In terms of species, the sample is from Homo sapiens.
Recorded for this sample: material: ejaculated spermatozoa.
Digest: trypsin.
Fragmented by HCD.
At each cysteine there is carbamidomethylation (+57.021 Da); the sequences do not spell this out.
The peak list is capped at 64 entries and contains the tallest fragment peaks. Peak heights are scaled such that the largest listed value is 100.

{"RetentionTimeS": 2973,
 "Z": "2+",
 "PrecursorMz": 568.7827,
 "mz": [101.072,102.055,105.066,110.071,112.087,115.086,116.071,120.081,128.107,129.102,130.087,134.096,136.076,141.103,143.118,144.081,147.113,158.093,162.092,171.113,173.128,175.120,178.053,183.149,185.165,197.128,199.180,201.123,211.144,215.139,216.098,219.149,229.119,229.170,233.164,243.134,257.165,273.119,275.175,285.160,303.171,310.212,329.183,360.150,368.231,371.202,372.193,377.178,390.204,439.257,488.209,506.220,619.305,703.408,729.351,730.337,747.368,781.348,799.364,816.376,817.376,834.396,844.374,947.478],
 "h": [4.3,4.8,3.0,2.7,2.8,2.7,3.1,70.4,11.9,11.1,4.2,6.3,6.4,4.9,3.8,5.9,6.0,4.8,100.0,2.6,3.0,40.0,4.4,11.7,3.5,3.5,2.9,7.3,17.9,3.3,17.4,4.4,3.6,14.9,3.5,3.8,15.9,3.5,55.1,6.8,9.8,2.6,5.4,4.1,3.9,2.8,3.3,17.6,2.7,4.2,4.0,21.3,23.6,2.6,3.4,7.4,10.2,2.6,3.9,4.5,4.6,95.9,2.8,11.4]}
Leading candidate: [Acetyl]-FLSQIESDR (very strong, 99%)
Mods: acetylation on the N-terminus
Elemental formula: C49H77N13O18
Monoisotopic mass: 1135.5510 Da
Explained intensity: 75%
Bond coverage: 7 of 8
Peak assignments:
- a1, 162.092
- y7, 834.396
- Imm-F, 120.081
- a2, 275.175
- y1, 175.120
- y5, 619.305
- y4, 506.220
- y3, 377.178
- int SQ, 216.098
- y8, 947.478
- y6, 747.368
- b2, 303.171
- y6-NH3, 730.337
- int LS, 201.123
- b2-H2O, 285.160
- int LSQ, 329.183
- y1-NH3, 158.093
- Imm-E, 102.055
- y7-NH3, 817.376
- y7-H2O, 816.376
- Imm-Q, 101.072
- y3-NH3, 360.150
- y4-H2O, 488.209
- int IE, 243.134
- y2-NH3, 273.119
- y6-H2O, 729.351
- int IE-CO, 215.139
- b3-H2O, 372.193
- int LS-CO, 173.128
- Imm-R-NH3, 112.087
- b3, 390.204